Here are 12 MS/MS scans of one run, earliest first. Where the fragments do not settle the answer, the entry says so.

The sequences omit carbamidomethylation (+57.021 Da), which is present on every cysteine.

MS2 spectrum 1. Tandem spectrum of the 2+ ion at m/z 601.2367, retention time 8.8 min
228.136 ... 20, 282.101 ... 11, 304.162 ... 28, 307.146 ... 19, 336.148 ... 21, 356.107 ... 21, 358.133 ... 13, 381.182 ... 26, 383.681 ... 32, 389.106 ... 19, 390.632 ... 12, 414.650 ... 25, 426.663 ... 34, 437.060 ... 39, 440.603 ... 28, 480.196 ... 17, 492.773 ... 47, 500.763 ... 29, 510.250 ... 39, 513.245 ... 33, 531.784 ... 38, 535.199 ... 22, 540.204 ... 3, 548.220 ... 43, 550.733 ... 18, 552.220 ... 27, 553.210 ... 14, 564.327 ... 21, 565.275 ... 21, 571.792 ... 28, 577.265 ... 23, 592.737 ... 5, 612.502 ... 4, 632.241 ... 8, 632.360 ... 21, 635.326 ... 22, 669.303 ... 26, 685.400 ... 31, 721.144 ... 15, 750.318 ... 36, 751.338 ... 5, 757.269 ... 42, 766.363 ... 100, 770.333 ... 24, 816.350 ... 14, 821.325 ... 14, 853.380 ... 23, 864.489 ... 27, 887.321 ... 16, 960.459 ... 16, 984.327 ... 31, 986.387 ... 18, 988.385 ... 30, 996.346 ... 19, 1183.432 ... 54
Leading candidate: QSTGAGM(ox)MDCK (0.90)
Modifications: oxidation on M7; Chemical formula: C44H76N14O19S3; Cleavages seen: 5 of 10; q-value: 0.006; Species: Flavobacterium johnsoniae; Observed mass: 1200.459 Da
Fragment ions: 307.146: y2, 414.650: y7++, 535.199: y4-H2O, 553.210: y4, 632.241: b7-NH3, 757.269: y6, 821.325: y8-CH4SO, 986.387: y9

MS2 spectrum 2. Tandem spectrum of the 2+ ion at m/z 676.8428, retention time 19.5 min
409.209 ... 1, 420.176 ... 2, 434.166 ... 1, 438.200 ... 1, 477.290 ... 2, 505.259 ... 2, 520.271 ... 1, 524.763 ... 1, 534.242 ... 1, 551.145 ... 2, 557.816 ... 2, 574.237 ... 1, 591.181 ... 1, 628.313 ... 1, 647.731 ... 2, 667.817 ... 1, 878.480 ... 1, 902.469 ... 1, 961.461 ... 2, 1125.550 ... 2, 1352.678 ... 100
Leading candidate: FDRDVLSQSGTK (0.90)
Modifications: none; Chemical formula: C57H93N17O21; Cleavages seen: 3 of 11; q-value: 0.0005; Observed mass: 1351.671 Da
Fragment ions: 520.271: y5, 524.763: b9++, 961.461: b8, 1352.678: precursor

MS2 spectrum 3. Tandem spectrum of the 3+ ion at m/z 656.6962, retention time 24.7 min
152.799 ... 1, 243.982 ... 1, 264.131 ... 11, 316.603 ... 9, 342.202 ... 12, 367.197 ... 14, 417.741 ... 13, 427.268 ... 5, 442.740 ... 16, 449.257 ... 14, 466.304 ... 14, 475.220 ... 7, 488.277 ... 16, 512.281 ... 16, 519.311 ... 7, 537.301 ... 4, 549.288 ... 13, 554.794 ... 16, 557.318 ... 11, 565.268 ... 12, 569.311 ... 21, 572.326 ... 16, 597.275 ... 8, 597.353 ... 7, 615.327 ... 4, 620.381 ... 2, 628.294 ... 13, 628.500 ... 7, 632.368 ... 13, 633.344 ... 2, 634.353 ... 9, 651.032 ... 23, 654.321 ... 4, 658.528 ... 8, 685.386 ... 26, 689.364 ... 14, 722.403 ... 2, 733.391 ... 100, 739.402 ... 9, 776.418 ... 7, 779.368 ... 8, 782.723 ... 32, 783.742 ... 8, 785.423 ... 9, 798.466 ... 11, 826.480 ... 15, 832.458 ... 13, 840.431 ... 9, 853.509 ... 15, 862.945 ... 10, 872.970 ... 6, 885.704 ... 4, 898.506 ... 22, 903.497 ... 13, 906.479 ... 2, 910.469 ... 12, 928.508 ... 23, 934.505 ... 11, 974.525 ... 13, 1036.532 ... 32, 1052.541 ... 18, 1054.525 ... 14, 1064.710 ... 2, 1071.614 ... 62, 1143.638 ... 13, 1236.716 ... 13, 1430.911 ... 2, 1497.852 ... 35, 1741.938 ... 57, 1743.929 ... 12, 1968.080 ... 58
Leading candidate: ILDEKNIAPAAVTGTGKGGR (0.99)
Modifications: none; Chemical formula: C84H146N26O28; Cleavages seen: 11 of 19; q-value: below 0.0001; Species: Flavobacterium johnsoniae; Observed mass: 1967.067 Da
Fragment ions: 342.202: b3, 367.197: y8++, 427.268: int. KNIA, 449.257: b8++, 557.318: y6-H2O, 615.327: y7-NH3, 651.032: precursor-NH3+++, 685.386: y15++, 733.391: y8, 739.402: b15-NH3++, 776.418: b16++, 798.466: a7, 826.480: b7, 832.458: y9, 862.945: y18-NH3++, 903.497: y10, 974.525: y11, 1497.852: y16, 1741.938: y18, 1968.080: precursor

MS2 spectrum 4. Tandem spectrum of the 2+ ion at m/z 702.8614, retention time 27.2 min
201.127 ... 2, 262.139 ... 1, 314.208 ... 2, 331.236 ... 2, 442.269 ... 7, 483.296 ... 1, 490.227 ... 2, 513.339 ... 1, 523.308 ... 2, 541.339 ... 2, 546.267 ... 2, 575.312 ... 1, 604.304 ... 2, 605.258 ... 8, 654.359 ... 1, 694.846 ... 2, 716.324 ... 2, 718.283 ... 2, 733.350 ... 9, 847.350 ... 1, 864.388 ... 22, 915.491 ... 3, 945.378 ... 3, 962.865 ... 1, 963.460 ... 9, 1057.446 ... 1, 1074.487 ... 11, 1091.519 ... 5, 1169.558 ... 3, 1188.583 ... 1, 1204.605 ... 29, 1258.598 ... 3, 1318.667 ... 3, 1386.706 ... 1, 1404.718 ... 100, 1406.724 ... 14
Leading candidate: SLLQVMKDNNDK (0.99)
Modifications: none; Chemical formula: C58H101N17O21S; Cleavages seen: 9 of 11; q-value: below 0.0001; Species: Flavobacterium johnsoniae; Observed mass: 1403.708 Da
Fragment ions: 201.127: b2, 262.139: y2, 314.208: b3, 442.269: b4, 490.227: y4, 513.339: a5, 541.339: b5, 546.267: y9++, 605.258: y5, 654.359: b6-H2O, 716.324: y6-NH3, 733.350: y6, 847.350: y7-NH3, 864.388: y7, 915.491: b8, 963.460: y8, 1074.487: y9-NH3, 1091.519: y9, 1204.605: y10, 1258.598: b11, 1404.718: precursor

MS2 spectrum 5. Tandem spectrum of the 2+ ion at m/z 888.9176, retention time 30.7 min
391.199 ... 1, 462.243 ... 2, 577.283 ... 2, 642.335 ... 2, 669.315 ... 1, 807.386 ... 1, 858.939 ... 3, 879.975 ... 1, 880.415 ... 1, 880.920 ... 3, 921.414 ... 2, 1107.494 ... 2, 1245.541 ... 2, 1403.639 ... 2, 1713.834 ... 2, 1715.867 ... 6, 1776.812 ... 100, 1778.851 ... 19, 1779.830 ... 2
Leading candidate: GGFISAHWDGTAATEEK (0.90)
Modifications: none; Chemical formula: C78H113N21O27; Cleavages seen: 4 of 16; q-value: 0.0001; Species: Flavobacterium johnsoniae; Observed mass: 1775.821 Da
Fragment ions: 462.243: b5, 577.283: y5, 880.415: precursor-NH3++, 921.414: y9, 1107.494: y10, 1776.812: precursor

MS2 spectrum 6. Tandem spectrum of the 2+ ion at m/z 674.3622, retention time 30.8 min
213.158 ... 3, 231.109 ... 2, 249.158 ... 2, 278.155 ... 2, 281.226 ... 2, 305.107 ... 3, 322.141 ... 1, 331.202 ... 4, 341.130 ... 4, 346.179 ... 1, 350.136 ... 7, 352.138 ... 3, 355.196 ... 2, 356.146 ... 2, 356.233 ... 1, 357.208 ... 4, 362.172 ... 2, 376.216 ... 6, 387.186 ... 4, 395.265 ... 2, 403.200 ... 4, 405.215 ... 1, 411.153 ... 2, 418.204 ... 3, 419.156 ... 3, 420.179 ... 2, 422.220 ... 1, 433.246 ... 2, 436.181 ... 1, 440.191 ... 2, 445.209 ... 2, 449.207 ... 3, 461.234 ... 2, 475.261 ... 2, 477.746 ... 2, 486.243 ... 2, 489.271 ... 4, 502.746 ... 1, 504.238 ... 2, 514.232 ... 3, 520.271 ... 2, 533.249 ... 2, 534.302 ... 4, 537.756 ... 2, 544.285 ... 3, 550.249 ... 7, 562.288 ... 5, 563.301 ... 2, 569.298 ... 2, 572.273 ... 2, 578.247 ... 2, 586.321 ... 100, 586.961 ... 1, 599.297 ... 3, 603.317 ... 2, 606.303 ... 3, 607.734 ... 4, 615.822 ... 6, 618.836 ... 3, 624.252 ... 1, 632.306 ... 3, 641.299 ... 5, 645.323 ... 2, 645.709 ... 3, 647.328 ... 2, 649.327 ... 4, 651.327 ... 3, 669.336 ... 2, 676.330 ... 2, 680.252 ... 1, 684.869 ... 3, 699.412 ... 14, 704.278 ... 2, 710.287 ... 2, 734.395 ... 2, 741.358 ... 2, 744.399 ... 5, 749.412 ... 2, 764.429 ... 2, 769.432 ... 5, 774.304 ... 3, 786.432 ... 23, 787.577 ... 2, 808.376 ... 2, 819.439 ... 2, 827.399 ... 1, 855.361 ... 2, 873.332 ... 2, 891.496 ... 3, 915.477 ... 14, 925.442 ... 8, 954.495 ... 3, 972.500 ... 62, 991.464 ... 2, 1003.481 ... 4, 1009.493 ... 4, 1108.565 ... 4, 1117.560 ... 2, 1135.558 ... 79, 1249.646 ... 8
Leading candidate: VLYGESIPDQVK (0.99)
Modifications: none; Chemical formula: C61H98N14O20; Cleavages seen: 7 of 11; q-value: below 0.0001; Species: Flavobacterium johnsoniae; Observed mass: 1346.710 Da
Fragment ions: 213.158: b2, 350.136: int. YGE, 357.208: y3-NH3, 376.216: b3, 387.186: int. GESI, 433.246: b4, 477.746: y9-H2O++, 489.271: y4, 544.285: b5-H2O, 562.288: b5, 569.298: y5-NH3, 586.321: y5, 615.822: y11-H2O++, 649.327: b6, 699.412: y6, 744.399: b7-H2O, 786.432: y7, 915.477: y8, 954.495: y9-H2O, 972.500: y9, 1117.560: y10-H2O, 1135.558: y10

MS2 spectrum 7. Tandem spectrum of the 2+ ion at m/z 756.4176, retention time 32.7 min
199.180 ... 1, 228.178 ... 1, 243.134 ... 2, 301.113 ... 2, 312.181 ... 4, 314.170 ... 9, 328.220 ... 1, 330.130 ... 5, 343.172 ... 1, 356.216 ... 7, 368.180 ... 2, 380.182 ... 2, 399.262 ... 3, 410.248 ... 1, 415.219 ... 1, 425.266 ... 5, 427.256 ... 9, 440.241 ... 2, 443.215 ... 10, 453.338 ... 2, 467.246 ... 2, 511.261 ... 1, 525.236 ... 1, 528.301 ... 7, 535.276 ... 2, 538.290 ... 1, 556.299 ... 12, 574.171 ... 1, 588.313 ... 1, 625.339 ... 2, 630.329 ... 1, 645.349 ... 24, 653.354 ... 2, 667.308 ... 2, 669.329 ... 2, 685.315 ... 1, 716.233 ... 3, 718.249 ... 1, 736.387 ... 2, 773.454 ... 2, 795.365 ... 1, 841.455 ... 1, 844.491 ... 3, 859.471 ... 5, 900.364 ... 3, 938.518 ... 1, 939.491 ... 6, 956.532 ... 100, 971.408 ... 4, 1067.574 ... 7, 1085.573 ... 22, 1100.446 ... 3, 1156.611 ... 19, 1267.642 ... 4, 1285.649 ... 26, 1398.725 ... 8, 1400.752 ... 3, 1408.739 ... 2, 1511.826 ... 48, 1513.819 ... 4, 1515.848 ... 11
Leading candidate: ILEAEPTIGYIHR (0.99)
Modifications: none; Chemical formula: C69H110N18O20; Cleavages seen: 9 of 12; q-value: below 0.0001; Species: Flavobacterium johnsoniae; Observed mass: 1510.821 Da
Fragment ions: 199.180: a2, 243.134: int. LE, 312.181: y2, 314.170: int. LEA, 328.220: a3, 330.130: int. EAE, 356.216: b3, 399.262: a4, 425.266: y3, 427.256: b4, 443.215: int. LEAE, 528.301: a5, 538.290: b5-H2O, 556.299: b5, 645.349: y5, 653.354: b6, 736.387: b7-H2O, 841.455: y7-H2O, 859.471: y7, 938.518: y8-H2O, 939.491: y8-NH3, 956.532: y8, 1067.574: y9-H2O, 1085.573: y9, 1156.611: y10, 1267.642: y11-H2O, 1285.649: y11, 1398.725: y12, 1511.826: precursor

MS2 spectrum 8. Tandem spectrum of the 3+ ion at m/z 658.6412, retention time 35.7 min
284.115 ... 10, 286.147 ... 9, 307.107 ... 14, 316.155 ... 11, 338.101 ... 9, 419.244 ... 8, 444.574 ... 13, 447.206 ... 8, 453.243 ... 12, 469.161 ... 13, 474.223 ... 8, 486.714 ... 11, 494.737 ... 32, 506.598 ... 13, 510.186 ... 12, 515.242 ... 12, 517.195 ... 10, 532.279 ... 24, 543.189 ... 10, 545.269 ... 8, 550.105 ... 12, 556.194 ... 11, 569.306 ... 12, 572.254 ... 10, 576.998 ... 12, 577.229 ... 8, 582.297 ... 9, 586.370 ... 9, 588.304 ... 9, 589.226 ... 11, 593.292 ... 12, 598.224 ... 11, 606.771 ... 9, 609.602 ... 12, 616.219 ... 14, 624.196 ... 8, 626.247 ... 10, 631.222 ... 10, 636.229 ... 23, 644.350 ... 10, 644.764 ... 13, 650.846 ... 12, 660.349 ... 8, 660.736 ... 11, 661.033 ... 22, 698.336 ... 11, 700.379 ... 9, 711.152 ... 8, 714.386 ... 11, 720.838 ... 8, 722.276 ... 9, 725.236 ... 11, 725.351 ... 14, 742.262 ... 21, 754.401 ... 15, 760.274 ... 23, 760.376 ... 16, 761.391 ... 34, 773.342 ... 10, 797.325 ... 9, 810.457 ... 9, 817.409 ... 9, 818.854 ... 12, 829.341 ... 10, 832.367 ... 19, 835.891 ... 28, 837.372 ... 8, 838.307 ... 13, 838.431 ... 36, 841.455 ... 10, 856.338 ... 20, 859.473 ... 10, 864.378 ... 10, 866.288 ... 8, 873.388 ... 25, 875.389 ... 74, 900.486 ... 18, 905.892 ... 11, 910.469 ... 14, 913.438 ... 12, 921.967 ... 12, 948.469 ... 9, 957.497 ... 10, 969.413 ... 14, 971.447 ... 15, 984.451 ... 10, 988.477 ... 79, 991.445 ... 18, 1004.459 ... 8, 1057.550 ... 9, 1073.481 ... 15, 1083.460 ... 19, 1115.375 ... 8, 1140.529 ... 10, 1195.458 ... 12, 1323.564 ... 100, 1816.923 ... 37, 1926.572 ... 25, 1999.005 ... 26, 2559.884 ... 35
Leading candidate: ENENTGDLILDNNDLER (0.90)
Modifications: none; Chemical formula: C79H128N24O35; Cleavages seen: 4 of 16; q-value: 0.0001; Species: Flavobacterium johnsoniae; Observed mass: 1972.902 Da
Fragment ions: 286.147: y2-H2O, 469.161: b4-H2O, 494.737: y8++, 515.242: y4-NH3, 532.279: y4, 742.262: b7-H2O, 760.274: b7, 856.338: b8-NH3, 875.389: y7, 969.413: b9-NH3, 971.447: y8-NH3, 988.477: y8

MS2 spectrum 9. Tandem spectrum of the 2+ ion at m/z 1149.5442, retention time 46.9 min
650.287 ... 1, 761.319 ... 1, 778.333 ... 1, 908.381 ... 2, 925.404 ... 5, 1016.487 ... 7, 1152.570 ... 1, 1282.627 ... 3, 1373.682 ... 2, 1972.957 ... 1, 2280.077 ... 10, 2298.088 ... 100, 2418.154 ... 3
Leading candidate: QGFTSEQFPIFPGCENLQAK (0.60) or something unlisted (0.40)
Observed mass: 2297.074 Da
Fragment ions: 650.287: b6, 761.319: b7-NH3, 778.333: b7, 908.381: b8-NH3, 925.404: b8, 1016.487: y9, 1282.627: b11, 1373.682: y12, 2298.088: precursor

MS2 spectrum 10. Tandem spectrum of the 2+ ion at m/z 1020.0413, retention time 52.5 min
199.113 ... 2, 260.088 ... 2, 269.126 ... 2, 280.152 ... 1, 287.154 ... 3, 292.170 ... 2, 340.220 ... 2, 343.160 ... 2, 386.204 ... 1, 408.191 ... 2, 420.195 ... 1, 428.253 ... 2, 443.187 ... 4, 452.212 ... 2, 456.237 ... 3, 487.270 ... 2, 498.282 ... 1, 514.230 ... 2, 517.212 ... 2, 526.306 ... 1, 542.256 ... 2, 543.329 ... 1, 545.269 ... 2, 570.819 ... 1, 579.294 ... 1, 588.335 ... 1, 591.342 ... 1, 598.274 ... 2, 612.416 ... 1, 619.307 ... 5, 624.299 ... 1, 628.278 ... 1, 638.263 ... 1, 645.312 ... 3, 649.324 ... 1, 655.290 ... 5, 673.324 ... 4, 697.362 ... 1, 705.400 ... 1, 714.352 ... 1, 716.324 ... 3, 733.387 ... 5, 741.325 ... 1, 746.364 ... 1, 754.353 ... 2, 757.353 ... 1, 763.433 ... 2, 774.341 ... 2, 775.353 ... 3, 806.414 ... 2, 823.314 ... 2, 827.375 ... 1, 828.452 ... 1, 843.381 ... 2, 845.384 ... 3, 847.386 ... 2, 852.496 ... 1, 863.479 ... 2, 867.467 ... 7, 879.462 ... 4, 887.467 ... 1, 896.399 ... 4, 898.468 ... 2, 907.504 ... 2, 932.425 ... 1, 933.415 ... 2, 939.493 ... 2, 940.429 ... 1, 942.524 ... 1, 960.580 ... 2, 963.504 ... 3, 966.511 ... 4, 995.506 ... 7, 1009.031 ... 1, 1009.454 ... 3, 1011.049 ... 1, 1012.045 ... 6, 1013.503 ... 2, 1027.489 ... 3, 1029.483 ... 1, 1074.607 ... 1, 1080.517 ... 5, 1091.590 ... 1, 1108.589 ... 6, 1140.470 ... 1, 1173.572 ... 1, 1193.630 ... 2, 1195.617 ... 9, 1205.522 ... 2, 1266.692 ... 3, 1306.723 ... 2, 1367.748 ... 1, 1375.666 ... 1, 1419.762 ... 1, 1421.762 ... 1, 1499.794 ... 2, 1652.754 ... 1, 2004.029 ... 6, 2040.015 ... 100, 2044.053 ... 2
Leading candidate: INSFASLLLNSNNEIVYK (0.90)
Modifications: none; Chemical formula: C92H147N23O29; Cleavages seen: 6 of 17; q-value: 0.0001; Species: Flavobacterium johnsoniae; Observed mass: 2038.068 Da
Fragment ions: 733.387: b7, 828.452: b8-H2O, 879.462: y7, 942.524: b9-NH3, 963.504: y17++, 1011.049: precursor-H2O++, 1080.517: y9, 1193.630: y10, 1306.723: y11, 1419.762: y12

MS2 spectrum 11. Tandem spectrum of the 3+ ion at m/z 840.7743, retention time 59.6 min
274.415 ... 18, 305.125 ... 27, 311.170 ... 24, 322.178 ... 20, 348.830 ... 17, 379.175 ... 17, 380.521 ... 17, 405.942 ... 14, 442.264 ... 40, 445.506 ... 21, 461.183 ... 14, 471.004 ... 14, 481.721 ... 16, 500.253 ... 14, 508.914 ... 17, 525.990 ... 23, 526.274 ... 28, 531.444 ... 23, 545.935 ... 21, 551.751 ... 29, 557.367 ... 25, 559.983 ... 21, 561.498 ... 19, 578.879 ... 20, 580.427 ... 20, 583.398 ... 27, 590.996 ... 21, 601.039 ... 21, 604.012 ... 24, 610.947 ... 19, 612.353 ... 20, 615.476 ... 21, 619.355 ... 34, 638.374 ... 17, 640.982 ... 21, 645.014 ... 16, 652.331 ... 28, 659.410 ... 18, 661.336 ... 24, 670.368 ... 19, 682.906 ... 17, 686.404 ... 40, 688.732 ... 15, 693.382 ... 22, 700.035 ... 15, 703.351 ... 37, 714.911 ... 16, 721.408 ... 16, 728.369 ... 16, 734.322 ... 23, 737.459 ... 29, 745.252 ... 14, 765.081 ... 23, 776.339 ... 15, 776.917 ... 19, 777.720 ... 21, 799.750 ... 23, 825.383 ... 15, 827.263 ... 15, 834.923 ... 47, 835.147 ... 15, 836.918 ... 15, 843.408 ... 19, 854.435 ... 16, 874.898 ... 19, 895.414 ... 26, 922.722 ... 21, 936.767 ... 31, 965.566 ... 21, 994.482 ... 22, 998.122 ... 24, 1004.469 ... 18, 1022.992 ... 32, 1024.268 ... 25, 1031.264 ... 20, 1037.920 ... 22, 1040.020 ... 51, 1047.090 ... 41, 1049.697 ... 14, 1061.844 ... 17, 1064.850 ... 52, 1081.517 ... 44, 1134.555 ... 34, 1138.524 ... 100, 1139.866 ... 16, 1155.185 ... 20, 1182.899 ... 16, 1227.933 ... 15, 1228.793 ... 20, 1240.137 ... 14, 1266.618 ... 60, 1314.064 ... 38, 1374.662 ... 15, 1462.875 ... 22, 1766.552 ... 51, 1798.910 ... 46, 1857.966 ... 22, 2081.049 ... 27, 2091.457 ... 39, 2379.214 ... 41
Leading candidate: ISQIPVVDINGFVGSVDETDLFR (0.90)
Modifications: none; Chemical formula: C113H178N28O37; Cleavages seen: 8 of 22; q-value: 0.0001; Species: Flavobacterium johnsoniae; Observed mass: 2519.301 Da
Fragment ions: 311.170: b3-H2O, 442.264: b4, 737.459: b7, 834.923: y15++, 895.414: y7, 965.566: b9, 994.482: y8, 1040.020: y19++, 1081.517: y9, 1138.524: y10

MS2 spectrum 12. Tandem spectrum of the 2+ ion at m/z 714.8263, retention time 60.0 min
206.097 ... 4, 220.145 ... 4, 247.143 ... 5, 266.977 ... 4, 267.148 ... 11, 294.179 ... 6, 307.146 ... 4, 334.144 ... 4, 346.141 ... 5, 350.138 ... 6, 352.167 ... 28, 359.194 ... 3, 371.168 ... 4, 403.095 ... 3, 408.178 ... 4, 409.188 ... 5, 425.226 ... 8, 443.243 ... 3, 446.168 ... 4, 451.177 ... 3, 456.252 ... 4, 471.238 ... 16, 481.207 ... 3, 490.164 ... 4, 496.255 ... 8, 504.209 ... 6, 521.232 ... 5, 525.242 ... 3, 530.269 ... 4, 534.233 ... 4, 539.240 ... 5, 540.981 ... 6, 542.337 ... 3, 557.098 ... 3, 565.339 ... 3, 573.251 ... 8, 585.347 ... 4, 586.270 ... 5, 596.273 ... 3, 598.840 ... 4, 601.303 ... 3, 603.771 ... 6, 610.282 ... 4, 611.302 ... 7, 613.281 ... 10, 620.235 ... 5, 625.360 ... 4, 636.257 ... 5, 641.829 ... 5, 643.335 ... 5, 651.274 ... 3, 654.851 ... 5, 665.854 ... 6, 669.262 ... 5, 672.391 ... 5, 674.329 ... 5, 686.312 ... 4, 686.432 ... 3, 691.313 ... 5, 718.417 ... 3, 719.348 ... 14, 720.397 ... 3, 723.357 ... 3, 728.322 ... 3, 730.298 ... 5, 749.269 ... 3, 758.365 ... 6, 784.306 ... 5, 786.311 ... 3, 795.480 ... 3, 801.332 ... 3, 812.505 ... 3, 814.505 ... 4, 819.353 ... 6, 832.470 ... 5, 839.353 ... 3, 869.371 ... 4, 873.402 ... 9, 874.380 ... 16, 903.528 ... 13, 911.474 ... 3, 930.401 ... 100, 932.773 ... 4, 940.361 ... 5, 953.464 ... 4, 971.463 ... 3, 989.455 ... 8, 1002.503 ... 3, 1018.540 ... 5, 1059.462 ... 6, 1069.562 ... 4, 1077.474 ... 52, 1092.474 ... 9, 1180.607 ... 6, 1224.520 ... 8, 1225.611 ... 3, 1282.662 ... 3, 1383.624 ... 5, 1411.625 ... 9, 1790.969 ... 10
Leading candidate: GFFFGDFDAMFK (0.90)
Modifications: none; Chemical formula: C71H89N13O17S; Cleavages seen: 8 of 11; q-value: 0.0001; Species: Flavobacterium johnsoniae; Observed mass: 1427.638 Da
Fragment ions: 294.179: y2, 352.167: b3, 371.168: y6-NH3++, 425.226: y3, 496.255: y4, 539.240: y9++, 603.771: y10-H2O++, 686.312: y11++, 758.365: y6, 930.401: y8, 1059.462: y9-H2O, 1077.474: y9, 1224.520: y10

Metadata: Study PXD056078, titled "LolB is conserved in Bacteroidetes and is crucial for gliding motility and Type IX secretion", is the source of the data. Origin (species): Flavobacterium johnsoniae. The digest was prepared with trypsin. Instrument used: timsTOF Pro.